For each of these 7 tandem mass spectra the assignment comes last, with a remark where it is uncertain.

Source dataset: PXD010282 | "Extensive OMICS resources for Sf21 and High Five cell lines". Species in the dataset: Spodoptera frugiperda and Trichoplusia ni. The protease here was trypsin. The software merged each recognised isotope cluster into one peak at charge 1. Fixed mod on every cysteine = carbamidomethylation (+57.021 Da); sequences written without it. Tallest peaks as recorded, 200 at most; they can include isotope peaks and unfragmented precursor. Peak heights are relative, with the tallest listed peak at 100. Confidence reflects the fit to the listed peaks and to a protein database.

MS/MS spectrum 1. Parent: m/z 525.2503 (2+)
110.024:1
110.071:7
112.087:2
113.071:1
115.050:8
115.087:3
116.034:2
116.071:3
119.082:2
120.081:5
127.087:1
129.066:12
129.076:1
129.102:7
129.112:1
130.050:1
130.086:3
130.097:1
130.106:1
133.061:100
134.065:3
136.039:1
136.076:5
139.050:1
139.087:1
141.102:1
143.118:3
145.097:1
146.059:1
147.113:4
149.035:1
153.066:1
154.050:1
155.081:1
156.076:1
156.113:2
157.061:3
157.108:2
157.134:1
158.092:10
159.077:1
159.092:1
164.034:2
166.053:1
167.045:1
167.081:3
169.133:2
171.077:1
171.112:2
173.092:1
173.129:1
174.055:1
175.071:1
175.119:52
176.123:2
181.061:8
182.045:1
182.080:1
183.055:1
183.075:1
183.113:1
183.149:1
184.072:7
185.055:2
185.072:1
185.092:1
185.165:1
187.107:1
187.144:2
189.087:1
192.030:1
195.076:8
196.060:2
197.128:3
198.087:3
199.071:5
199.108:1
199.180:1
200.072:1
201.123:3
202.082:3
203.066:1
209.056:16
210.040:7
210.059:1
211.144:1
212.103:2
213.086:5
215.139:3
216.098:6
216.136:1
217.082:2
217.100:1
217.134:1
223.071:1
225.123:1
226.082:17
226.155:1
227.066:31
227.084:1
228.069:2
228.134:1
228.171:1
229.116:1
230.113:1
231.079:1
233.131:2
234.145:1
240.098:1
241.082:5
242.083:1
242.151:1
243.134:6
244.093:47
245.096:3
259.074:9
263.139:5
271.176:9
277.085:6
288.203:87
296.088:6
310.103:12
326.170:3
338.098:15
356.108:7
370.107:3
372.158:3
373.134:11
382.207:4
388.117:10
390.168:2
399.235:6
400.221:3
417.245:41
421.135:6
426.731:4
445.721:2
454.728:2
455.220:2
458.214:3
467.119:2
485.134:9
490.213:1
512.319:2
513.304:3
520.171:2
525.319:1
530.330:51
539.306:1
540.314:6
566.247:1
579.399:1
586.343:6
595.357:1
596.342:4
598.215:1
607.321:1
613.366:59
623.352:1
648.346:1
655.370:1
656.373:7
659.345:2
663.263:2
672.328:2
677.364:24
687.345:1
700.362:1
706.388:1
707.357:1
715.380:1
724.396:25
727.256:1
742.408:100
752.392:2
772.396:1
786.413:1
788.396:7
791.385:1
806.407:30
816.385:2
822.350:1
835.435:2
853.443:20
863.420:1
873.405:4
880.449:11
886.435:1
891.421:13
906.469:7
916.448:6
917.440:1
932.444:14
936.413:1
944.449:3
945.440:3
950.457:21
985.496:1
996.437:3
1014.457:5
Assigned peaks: y1 at 175.119; y2 at 288.203; y3 at 417.245; y4 at 530.330; y5 at 677.364; y6 at 806.407; b2 at 244.093; b3 at 373.134; b4 at 520.171; y1-H2O at 157.108; y1-NH3 at 158.092; y2-NH3 at 271.176; y3-H2O at 399.235; y3-NH3 at 400.221; y4-H2O at 512.319; y4-NH3 at 513.304; y5-CH4SO at 613.366; y6-CH4SO at 742.408; y6-H2O at 788.396; y7-H2O at 916.448; y7-NH3 at 917.440; b2-H2O at 226.082; b2-NH3 at 227.066; b3-NH3 at 356.108; a2 at 216.098; int. EM[+15.9949]L-H2O at 372.158; int. EM[+15.9949]L at 390.168; imm R-NH3 at 112.087; imm R at 129.112; y1+i at 176.123; a2+i at 217.100; b2-H2O+i at 227.084; b2-NH3+i at 228.069; b2+i at 245.096
Candidates:
1. DQEM[+15.9949]LELR	very strong, 99%
Theoretical neutral mass: 1048.4859 Da
Error: +0.1 ppm
Explained intensity: 51%

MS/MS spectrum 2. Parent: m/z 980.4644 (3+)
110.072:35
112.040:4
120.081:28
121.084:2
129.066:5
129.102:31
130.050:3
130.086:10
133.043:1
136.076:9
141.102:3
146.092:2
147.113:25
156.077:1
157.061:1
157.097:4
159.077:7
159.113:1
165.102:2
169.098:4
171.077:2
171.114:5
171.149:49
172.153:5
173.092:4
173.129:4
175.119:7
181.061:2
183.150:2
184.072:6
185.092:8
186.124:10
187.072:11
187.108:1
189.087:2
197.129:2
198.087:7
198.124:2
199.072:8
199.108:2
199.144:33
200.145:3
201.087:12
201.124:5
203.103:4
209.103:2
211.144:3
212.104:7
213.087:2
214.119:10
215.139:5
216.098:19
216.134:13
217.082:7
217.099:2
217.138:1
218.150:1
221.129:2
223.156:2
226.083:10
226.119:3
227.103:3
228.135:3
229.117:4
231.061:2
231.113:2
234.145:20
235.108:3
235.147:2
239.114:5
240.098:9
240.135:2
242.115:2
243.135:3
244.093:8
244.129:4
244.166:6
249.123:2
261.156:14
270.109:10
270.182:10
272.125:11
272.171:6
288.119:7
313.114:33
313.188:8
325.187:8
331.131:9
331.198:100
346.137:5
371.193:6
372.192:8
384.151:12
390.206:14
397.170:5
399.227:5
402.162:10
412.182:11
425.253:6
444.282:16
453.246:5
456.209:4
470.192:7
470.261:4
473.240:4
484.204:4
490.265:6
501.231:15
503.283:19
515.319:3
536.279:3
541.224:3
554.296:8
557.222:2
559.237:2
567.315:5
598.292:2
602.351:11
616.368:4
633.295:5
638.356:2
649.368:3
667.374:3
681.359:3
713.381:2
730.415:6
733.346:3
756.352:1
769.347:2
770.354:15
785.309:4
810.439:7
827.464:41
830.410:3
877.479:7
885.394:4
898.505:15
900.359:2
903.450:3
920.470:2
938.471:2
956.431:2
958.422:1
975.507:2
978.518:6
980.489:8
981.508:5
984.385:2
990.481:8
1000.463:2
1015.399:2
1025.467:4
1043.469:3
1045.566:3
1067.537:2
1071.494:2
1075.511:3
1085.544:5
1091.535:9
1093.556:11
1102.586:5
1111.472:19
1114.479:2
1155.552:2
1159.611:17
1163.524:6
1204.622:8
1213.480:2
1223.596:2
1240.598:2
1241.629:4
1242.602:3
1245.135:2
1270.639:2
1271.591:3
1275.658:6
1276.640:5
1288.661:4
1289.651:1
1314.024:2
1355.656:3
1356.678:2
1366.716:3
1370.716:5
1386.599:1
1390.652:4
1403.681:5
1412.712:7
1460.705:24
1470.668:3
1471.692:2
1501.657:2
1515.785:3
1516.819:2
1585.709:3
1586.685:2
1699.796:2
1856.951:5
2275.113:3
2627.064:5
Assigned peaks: y1 at 147.113; y2 at 234.145; y3 at 331.198; y4 at 444.282; y5 at 515.319; y6 at 602.351; y7 at 730.415; y8 at 877.479; y9 at 978.518; y10 at 1093.556; y12 at 1355.656; y13 at 1470.668; y14 at 1585.709; b2 at 199.144; b3 at 270.182; b4 at 399.227; b5 at 470.261; y1-H2O at 129.102; y1-NH3 at 130.086; y2-H2O at 216.134; y3-H2O at 313.188; y3-H2O²⁺ at 157.097; y7-NH3 at 713.381; b7-H2O at 667.374; b12-H2O at 1223.596; a2 at 171.149; int. EAS-H2O at 270.109; int. AEA at 272.125; int. EAS at 288.119; int. VAEA at 371.193; int. PENE at 470.192; int. PENES at 557.222; imm F at 120.081; imm F+i at 121.084; a2+i at 172.153; b2+i at 200.145; y2-H2O+i at 217.138; y2+i at 235.147
Candidates:
1. VVAEASKPENESLDDDFDTFQSALPSK	very strong, 99%
Theoretical neutral mass: 2938.3720 Da
Error: -0.2 ppm
Explained intensity: 34%

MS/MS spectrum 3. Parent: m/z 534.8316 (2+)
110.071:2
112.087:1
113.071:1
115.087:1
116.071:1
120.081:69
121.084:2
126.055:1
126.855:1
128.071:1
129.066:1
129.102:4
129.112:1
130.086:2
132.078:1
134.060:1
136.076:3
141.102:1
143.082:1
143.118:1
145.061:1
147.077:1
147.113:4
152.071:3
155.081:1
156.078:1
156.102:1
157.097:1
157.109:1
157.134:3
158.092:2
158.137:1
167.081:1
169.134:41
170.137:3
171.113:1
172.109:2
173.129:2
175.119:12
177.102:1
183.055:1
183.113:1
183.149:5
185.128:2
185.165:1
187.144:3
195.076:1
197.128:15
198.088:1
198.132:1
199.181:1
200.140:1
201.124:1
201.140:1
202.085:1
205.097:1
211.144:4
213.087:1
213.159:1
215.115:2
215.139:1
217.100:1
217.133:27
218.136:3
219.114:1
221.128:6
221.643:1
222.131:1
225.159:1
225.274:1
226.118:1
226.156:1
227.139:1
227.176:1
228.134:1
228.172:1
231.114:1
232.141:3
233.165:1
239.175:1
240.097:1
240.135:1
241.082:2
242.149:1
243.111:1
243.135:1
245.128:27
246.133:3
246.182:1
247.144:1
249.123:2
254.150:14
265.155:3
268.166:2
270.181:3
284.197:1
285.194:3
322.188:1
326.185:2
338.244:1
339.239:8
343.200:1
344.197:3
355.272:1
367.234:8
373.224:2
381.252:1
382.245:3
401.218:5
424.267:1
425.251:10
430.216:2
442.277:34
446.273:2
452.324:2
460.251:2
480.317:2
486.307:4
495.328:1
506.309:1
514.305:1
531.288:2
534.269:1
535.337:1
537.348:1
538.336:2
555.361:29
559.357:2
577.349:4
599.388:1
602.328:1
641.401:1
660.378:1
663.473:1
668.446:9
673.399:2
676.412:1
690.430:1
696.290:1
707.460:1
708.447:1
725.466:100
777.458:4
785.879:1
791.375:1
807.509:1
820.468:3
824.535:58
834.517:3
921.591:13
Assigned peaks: y1 at 175.119; y2 at 232.141; y4 at 442.277; y5 at 555.361; y6 at 668.446; y7 at 725.466; y8 at 824.535; y9 at 921.591; b2 at 245.128; b3 at 344.197; b4 at 401.218; b5 at 514.305; y1-H2O at 157.109; y1-NH3 at 158.092; y2-NH3 at 215.115; y4-H2O at 424.267; y4-NH3 at 425.251; y5-NH3 at 538.336; y7-NH3 at 708.447; y8-NH3 at 807.509; b3-H2O at 326.185; a2 at 217.133; a4 at 373.224; a5 at 486.307; int. VG-CO at 129.102; int. GI-CO at 143.118; int. VG at 157.097; int. PV-CO at 169.134; int. GI at 171.113; int. LP-CO at 183.149; int. PV at 197.128; int. IL-CO at 199.181; int. LP at 211.144; int. IL at 227.176; int. PVG at 254.150; int. PLG at 268.166; int. VGI at 270.181; int. GIL at 284.197; int. PVGI at 367.234; int. GILP at 381.252; int. PVGIL at 480.317; imm R-NH3 at 112.087; imm F at 120.081; imm R at 129.112; imm F+i at 121.084; int. PV-CO+i at 170.137; int. PV+i at 198.132; a2+i at 218.136; b2+i at 246.133
Candidates:
1. FPVGILPLGR	very strong, 99%
Theoretical neutral mass: 1067.6492 Da
Error: -0.5 ppm
Explained intensity: 82%

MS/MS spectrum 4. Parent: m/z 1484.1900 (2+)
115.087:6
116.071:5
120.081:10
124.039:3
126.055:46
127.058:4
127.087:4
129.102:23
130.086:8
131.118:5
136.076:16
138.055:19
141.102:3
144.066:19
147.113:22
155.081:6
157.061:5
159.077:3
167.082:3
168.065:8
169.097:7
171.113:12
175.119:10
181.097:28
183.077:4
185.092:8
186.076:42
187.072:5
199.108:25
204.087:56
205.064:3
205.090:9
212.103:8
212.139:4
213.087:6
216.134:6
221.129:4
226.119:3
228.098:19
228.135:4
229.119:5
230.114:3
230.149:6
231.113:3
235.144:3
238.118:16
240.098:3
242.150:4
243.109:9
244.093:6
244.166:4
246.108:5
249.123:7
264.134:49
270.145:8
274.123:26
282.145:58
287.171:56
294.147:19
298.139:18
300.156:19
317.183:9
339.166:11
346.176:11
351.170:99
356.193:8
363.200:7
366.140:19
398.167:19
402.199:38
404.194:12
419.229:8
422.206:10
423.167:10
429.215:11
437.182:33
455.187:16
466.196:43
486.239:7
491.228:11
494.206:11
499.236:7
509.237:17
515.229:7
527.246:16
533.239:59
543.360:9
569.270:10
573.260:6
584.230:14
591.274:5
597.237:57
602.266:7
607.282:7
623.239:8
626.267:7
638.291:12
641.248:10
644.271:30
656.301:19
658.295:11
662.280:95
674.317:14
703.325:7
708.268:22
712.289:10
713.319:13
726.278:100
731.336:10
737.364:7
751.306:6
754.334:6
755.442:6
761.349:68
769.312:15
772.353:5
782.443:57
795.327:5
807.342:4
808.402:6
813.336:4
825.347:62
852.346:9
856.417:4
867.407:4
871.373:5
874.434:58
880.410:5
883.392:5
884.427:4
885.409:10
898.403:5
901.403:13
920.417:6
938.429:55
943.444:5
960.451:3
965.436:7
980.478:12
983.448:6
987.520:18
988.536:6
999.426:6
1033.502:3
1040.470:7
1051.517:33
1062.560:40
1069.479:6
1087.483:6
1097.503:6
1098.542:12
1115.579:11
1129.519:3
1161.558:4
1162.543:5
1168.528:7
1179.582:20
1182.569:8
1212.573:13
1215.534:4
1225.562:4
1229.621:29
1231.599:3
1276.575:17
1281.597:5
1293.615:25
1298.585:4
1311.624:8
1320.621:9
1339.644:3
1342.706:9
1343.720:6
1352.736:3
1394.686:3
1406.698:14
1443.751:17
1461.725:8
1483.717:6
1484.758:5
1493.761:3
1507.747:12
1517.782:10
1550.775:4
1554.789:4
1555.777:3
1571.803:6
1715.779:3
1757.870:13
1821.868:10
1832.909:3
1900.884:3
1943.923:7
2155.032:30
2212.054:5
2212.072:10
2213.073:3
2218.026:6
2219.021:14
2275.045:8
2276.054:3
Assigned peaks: y1 at 147.113; y2 at 294.147; y3 at 351.170; y4 at 466.196; y5 at 597.237; y6 at 726.278; y7 at 825.347; y8 at 938.429; y9 at 1051.517; y10 at 1179.582; y11 at 1293.615; y12 at 1406.698; y13 at 1507.747; y16 at 1821.868; y21 at 2219.021; b3 at 246.108; y1-H2O at 129.102; y1-NH3 at 130.086; y2-CH4SO at 230.149; y3-CH4SO at 287.171; y4-CH4SO at 402.199; y5-CH4SO at 533.239; y6-CH4SO at 662.280; y6-H2O at 708.268; y7-CH4SO at 761.349; y7-H2O at 807.342; y8-CH4SO at 874.434; y8-H2O at 920.417; y9-CH4SO at 987.520; y9-H2O at 1033.502; y10-CH4SO at 1115.579; y10-H2O at 1161.558; y10-NH3 at 1162.543; y11-CH4SO at 1229.621; y12-CH4SO at 1342.706; y13-CH4SO at 1443.751; y14-CH4SO at 1571.803; y16-CH4SO at 1757.870; y18-CH4SO at 1943.923; y21-CH4SO at 2155.032; y22-CH4SO at 2212.054; y22-H2O²⁺ at 1129.519; b2-H2O at 157.061; b3-H2O at 228.098; b6-H2O at 527.246; b7-H2O at 674.317; b8-H2O at 731.336; b10-H2O at 885.409; int. GPG at 212.103; int. GGE at 244.093; int. APT at 270.145; int. PTT-H2O at 282.145; int. PTT at 300.156; int. LNQ at 356.193; int. PGGGE at 398.167; int. PGGGEG at 455.187; imm F at 120.081; y12-CH4SO+i at 1343.720; y22-CH4SO+i at 2213.073
Candidates:
1. SSAPTTFGPGGGEGEQTLNQLLVEMDGM[+15.9949]K	very strong, 99%
Theoretical neutral mass: 2966.3638 Da
Error: +0.6 ppm
Explained intensity: 51%

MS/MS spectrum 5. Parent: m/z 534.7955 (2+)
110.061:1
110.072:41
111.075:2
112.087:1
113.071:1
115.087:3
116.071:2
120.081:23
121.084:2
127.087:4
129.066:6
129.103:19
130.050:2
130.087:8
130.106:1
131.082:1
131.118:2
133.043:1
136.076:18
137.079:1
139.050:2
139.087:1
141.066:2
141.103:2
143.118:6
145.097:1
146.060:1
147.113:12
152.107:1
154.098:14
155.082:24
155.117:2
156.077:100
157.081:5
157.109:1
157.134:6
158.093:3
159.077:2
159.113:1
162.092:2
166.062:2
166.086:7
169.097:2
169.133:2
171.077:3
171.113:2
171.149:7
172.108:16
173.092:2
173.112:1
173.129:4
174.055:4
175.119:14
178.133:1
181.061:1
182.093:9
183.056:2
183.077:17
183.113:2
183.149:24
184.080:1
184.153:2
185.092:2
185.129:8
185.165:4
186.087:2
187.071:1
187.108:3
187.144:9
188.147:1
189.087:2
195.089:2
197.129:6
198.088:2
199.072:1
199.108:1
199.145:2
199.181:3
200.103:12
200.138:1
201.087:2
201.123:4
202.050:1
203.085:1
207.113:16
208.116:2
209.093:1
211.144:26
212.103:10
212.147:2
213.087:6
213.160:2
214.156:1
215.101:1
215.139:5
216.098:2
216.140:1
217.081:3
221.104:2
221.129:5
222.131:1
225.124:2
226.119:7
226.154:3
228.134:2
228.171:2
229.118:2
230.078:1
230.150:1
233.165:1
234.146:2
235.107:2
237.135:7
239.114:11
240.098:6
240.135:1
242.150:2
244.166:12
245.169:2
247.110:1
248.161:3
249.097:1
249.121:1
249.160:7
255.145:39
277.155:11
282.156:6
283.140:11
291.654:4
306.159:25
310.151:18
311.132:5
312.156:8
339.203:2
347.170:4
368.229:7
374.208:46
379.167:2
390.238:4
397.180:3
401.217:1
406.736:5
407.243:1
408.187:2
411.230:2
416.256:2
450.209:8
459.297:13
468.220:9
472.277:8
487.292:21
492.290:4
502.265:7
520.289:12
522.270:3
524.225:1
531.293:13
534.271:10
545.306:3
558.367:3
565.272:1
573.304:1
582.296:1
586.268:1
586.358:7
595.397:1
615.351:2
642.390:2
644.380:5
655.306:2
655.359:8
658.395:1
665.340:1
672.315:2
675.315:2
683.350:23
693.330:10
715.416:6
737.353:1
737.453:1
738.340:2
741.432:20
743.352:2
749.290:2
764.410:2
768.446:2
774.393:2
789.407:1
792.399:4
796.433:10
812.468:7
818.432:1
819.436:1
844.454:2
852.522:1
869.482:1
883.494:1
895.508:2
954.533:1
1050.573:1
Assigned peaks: nothing assigned
Candidates: unidentified

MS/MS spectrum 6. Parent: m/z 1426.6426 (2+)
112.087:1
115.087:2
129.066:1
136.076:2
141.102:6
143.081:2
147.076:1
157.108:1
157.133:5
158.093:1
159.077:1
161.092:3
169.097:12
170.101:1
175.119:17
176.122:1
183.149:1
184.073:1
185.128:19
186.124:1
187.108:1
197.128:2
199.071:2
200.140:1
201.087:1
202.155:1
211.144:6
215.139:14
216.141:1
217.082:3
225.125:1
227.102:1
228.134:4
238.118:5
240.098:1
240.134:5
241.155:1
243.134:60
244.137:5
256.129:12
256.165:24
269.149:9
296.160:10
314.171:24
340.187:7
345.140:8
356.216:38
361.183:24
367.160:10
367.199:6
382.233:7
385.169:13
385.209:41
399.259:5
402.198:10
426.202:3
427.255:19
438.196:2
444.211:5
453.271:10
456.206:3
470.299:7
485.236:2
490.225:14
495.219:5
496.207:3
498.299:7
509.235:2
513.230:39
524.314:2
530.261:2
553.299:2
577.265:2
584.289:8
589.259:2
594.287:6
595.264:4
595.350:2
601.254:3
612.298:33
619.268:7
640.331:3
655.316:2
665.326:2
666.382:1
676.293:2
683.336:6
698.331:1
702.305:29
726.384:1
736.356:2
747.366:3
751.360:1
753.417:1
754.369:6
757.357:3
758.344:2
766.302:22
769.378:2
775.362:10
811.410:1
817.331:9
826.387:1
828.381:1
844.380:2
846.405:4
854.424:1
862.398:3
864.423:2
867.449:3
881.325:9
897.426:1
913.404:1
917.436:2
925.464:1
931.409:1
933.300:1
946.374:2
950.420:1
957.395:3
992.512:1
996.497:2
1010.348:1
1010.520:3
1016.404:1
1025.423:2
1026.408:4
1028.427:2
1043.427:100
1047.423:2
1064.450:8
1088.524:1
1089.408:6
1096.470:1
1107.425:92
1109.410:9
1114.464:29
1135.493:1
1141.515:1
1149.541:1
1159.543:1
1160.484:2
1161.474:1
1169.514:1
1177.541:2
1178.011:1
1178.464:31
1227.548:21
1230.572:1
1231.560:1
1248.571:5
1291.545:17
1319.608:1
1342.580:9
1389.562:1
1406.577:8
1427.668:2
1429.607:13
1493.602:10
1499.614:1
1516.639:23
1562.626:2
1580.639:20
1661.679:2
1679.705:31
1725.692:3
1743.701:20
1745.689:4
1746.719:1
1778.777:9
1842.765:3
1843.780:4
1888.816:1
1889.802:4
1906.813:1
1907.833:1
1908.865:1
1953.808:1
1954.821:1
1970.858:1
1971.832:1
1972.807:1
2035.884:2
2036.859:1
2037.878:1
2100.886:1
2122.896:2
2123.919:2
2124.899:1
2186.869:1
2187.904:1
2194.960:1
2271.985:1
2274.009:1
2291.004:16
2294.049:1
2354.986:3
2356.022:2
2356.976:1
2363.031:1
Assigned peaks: y1 at 175.119; y3 at 361.183; y4 at 490.225; y5 at 619.268; y6 at 766.302; y7 at 881.325; y9 at 1107.425; y10 at 1178.464; y11 at 1291.545; y12 at 1406.577; y13 at 1493.602; y14 at 1580.639; y15 at 1743.701; y16 at 1842.765; y21 at 2354.986; b2 at 243.134; b3 at 356.216; b4 at 427.255; b6 at 595.350; b7 at 666.382; b8 at 753.417; b10 at 1010.520; y1-H2O at 157.108; y1-NH3 at 158.093; y5-H2O at 601.254; y6-CH4SO at 702.305; y7-CH4SO at 817.331; y8-CH4SO at 946.374; y9-CH4SO at 1043.427; y9-H2O at 1089.408; y10-CH4SO at 1114.464; y11-CH4SO at 1227.548; y12-CH4SO at 1342.580; y13-CH4SO at 1429.607; y14-CH4SO at 1516.639; y14-H2O at 1562.626; y15-CH4SO at 1679.705; y15-H2O at 1725.692; y16-CH4SO at 1778.777; y17-NH3 at 1953.808; y18-CH4SO at 2035.884; y19-CH4SO at 2122.896; y21-CH4SO at 2291.004; b2-H2O at 225.125; b10-H2O at 992.512; a2 at 215.139; a4 at 399.259; int. PAS-H2O at 238.118; int. AAP at 240.134; int. PAS at 256.129; int. IAA at 256.165; int. EIA-H2O at 296.160; int. EIA at 314.171; int. SEQ at 345.140; int. PASE at 385.169; int. EIAA at 385.209; int. SEQV at 444.211; int. PASEQ at 513.230; int. PASEQV at 612.298; imm R-NH3 at 112.087; imm Y at 136.076; y1+i at 176.122; a2+i at 216.141; b2+i at 244.137; y16+i at 1843.780; y17-NH3+i at 1954.821
Candidates:
1. LEIAAPASEQVYSSDLAPEDM[+15.9949]EEGER	very strong, 99%
Theoretical neutral mass: 2851.2706 Da
Error: +0.0 ppm
Explained intensity: 73%

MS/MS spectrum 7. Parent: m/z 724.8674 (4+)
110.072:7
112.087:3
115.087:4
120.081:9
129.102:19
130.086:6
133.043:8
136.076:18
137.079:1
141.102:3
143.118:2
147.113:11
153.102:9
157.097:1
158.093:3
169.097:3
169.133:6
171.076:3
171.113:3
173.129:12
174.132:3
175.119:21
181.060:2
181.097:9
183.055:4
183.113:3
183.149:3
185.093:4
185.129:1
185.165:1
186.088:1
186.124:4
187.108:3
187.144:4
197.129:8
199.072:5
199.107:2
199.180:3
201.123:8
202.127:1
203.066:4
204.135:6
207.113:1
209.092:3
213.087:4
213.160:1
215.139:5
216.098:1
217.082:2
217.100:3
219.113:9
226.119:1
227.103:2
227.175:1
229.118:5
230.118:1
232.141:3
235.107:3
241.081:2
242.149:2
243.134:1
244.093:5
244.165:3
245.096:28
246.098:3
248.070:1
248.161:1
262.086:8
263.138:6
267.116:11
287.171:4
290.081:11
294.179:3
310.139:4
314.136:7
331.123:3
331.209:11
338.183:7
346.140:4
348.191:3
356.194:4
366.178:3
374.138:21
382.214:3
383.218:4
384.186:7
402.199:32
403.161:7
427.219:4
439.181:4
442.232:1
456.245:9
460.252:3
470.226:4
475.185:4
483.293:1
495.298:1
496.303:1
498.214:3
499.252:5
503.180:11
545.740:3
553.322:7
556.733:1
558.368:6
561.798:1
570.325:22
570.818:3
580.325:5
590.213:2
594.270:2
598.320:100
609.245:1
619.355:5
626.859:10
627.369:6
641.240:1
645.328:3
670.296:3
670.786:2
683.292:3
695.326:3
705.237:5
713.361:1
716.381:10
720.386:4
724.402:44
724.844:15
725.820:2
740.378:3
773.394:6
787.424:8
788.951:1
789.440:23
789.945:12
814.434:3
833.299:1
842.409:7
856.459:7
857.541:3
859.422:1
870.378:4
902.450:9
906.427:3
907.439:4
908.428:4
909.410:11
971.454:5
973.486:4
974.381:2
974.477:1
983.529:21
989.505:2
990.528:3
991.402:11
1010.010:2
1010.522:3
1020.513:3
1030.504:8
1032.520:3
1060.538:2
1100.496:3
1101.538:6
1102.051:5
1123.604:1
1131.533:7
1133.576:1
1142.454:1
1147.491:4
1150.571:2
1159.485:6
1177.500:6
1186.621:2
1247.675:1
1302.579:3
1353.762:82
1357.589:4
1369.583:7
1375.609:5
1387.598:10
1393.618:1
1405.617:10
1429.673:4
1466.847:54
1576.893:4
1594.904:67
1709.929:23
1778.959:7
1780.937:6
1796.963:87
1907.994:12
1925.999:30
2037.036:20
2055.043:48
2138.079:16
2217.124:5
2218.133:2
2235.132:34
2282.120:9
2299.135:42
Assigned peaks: y1 at 175.119; y2 at 232.141; y3 at 331.209; y4 at 460.252; y6 at 645.328; y8 at 773.394; y10 at 983.529; y12²⁺ at 626.859; y13 at 1353.762; y14 at 1466.847; y15 at 1594.904; y16 at 1709.929; y17 at 1796.963; y18 at 1925.999; y19 at 2055.043; y20²⁺ at 1101.538; y21 at 2299.135; b2 at 186.124; b3 at 287.171; b4 at 402.199; b5 at 499.252; b6 at 598.320; b7²⁺ at 348.191; b8 at 842.409; b9 at 971.454; b10 at 1100.496; b11²⁺ at 594.270; y1-NH3 at 158.093; y15-H2O at 1576.893; y15-H2O²⁺ at 788.951; y15-NH3²⁺ at 789.440; y17-H2O at 1778.959; y18-H2O at 1907.994; y19-H2O at 2037.036; y20-CH4SO at 2138.079; y21-CH4SO at 2235.132; y21-NH3 at 2282.120; b2-NH3 at 169.097; b4-H2O at 384.186; a6 at 570.325; int. VG-CO at 129.102; int. LG-CO at 143.118; int. VG at 157.097; int. PV-CO at 169.133; int. LG at 171.113; int. DP-CO at 185.093; int. GQ at 186.088; int. LT-CO at 187.144; int. PV at 197.129; int. TD-H2O at 199.072; int. EV-CO at 201.123; int. SD at 203.066; int. DP at 213.087; int. LT at 215.139; int. DQ-CO at 216.098; int. TD at 217.082; int. PM[+15.9949]-CO at 217.100; int. EV at 229.118; int. QL at 242.149; int. DQ at 244.093; int. PM[+15.9949] at 245.096; int. PVP at 294.179; int. TDP at 314.136; int. SDQ at 331.123; int. PM[+15.9949]E at 374.138; int. PM[+15.9949]EE at 503.180; int. PM[+15.9949]EES at 590.213; int. PM[+15.9949]EESD at 705.237; imm R-NH3 at 112.087; int. EV-CO+i at 202.127; int. PM[+15.9949]+i at 246.098; y15-NH3²⁺+i at 789.945
Candidates:
1. KGTDPVPM[+15.9949]EESDQLTIRPLGAGQEVGR	very strong, 99%
Theoretical neutral mass: 2895.4396 Da
Error: +0.3 ppm
Explained intensity: 63%